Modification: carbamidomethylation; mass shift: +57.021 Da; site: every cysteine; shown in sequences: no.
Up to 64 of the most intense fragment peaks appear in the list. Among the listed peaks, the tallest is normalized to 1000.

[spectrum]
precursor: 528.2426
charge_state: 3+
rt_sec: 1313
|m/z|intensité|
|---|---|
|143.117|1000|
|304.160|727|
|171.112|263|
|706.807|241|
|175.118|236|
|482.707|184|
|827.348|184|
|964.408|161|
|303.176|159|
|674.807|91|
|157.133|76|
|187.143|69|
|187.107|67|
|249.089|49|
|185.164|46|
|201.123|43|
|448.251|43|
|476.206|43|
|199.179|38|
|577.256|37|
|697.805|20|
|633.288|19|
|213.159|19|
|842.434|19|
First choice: GIM(ox)TTVHSYTGDQ(deam)R (confidence 0.95)
Monoisotopic mass: 1581.7093 Da | Precursor error: -2.1 ppm | Share of listed intensity explained: 86% | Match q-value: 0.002 | Neutral mass: 1581.706 Da | Residues the ladder does not order: G1-I2, T4-V6, S8-Y9, G11-D12
Interpreted peaks: 143.117 is a2 | 171.112 is b2 | 175.118 is y1 | 201.123 is int(TV) | 249.089 is int(M(ox)T) | 304.160 is y2 | 476.206 is y4 | 482.707 is y8^2+ | 577.256 is y5 | 633.288 is y11^2+ | 674.807 is y12-64^2+ | 697.805 is y12-18^2+ | 706.807 is y12^2+ | 827.348 is y7 | 964.408 is y8

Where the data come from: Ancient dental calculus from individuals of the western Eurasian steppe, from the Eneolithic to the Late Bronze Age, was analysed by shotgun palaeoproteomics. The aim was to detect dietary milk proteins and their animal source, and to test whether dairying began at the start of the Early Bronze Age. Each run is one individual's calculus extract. Conditions of this sample: organism: Homo sapiens; material: dental calculus (ancient). Enzymatic digestion was performed using trypsin. The measurements were made on Q Exactive HF.